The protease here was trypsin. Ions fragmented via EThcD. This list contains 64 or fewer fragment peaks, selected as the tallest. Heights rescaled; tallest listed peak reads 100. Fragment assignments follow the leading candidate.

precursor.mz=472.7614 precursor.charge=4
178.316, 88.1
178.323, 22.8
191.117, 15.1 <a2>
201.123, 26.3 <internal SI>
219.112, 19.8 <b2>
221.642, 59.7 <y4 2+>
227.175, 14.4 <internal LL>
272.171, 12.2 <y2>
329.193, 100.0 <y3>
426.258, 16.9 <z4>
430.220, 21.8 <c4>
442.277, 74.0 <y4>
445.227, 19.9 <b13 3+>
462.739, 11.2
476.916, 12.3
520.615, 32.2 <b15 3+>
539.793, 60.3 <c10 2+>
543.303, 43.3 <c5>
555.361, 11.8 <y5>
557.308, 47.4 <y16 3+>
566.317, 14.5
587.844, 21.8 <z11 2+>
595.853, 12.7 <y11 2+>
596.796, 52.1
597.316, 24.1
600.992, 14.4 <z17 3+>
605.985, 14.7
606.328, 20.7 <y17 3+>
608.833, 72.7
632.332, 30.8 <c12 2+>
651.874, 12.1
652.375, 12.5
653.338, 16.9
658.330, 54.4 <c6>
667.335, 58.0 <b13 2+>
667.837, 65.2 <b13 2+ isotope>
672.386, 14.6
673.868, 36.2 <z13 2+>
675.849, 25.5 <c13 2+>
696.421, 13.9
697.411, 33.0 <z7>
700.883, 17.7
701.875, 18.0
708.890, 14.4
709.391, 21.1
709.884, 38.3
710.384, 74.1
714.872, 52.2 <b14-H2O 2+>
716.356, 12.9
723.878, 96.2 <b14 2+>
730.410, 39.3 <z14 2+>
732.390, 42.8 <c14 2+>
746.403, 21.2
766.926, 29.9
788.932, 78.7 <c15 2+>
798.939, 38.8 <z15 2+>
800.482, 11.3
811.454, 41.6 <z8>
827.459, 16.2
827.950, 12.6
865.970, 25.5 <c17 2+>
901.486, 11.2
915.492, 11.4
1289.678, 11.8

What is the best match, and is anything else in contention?
AFGHLDGLLHNASIIGPR (confidence 0.99)

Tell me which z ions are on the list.
z4, z7, z8, z11, z13, z14, z15 and z17.

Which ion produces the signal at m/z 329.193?
The peak at m/z 329.193 comes from y3, that is, the last 3 residues (GPR), charge 1+.

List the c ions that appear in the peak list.
c4, c5, c6, c10, c12, c13, c14, c15 and c17.